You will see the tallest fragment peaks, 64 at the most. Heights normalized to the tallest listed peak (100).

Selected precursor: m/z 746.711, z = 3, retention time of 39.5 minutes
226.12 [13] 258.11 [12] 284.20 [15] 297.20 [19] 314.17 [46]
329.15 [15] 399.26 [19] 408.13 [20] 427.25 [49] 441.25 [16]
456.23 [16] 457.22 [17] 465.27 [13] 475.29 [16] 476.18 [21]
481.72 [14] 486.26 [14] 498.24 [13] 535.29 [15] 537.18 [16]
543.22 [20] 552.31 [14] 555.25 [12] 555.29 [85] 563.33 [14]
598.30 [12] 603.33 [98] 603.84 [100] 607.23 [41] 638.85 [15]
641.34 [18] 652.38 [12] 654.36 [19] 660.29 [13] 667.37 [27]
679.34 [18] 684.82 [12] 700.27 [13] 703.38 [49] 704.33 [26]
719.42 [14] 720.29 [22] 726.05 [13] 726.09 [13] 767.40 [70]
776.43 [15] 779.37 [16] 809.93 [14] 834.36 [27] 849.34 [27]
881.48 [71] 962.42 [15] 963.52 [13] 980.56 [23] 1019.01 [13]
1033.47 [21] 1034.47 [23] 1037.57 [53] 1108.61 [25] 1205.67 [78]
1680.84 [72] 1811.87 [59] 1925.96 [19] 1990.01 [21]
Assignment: LAELMM[+15.9949]EAGAPAGVLNVVHGDK
Reliability: more likely than not
Other candidates: LAELM[+15.9949]MEAGAPAGVLNVVHGDK [less likely]
Same sequence; the site is what is uncertain.
Precursor neutral mass: 2237.111 Da
Peak labels for the leading candidate: 226.12 (int GAP), 314.17 (b3+), 399.26 (a4+), 427.25 (b4+), 441.25 (y8++), 456.23 (y4+), 552.31 (int PAGVLN), 555.29 (y5+), 603.33 (y12++), 603.84 (y12++ 13C), 638.85 (y13++), 654.36 (y6+), 667.37 (y14++), 767.40 (y16++), 834.36 (b7+), 881.48 (y8+), 962.42 (b9+), 963.52 (y9-NH3+), 980.56 (y9+), 1019.01 (y20-NH3++), 1033.47 (b10+), 1034.47 (b10+ 13C), 1037.57 (y10+), 1108.61 (y11+), 1205.67 (y12+), 1680.84 (y17+), 1811.87 (y18+), 1990.01 (y20-CH4SO+)

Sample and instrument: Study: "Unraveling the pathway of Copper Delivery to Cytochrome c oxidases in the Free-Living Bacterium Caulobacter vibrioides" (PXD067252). organism=Caulobacter vibrioides NA1000. The digestion used trypsin. The experiment used timsTOF Pro as its mass spectrometer.